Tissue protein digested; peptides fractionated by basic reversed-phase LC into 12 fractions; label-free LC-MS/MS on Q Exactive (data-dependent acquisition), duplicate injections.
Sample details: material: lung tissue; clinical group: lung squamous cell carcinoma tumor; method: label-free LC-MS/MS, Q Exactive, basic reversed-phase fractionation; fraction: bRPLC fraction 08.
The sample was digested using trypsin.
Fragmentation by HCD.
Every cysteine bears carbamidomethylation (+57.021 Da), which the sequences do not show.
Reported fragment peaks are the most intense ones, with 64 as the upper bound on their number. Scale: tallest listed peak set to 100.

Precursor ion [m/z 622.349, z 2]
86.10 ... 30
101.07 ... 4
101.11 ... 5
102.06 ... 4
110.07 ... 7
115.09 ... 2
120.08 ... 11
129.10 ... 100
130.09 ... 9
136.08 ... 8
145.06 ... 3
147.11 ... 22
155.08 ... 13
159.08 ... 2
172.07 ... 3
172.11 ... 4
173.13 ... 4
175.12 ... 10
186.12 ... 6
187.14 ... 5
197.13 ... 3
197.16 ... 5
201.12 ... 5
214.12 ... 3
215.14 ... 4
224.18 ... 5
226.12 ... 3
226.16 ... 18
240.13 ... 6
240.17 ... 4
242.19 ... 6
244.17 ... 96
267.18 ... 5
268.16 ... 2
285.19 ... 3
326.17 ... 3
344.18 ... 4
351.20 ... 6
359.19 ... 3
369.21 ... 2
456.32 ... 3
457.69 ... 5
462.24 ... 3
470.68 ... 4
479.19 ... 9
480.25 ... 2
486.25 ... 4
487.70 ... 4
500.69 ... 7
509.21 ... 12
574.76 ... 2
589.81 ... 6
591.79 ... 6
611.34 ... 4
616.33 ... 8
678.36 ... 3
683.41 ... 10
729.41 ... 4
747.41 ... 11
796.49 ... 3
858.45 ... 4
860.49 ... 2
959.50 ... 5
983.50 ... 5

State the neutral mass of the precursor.
Neutral mass = 2 × (m/z − 1.00728) = 1242.683 Da.

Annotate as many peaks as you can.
[(147.11, "y1+ +K"), (244.17, "y2+ +P"), (359.19, "y3+ +D"), (616.33, "y6+ +GTV"), (729.41, "y7+ +L"), (858.45, "y8+ +E"), (959.50, "y9+ +T"), (172.11, "b1+ +(+43.01)-K"), (285.19, "b2+ +L"), (129.10, "y1-H2O+"), (130.09, "y1-NH3+"), (226.16, "y2-H2O+"), (267.18, "b2-H2O+"), (268.16, "b2-NH3+"), (369.21, "b3-NH3+"), (611.34, "b5-NH3+"), (983.50, "b9-NH3+"), (326.17, "internal-LTE-H2O"), (344.18, "internal-LTE"), (86.10, "immonium L/I"), (101.11, "immonium K"), (102.06, "immonium E")]

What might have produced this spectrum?
(+43.01)-KLTELGTVDPK
Chance of being right: 0.99
Runners-up: none

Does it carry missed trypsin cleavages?
No cut occurred after K1, so the count is 1.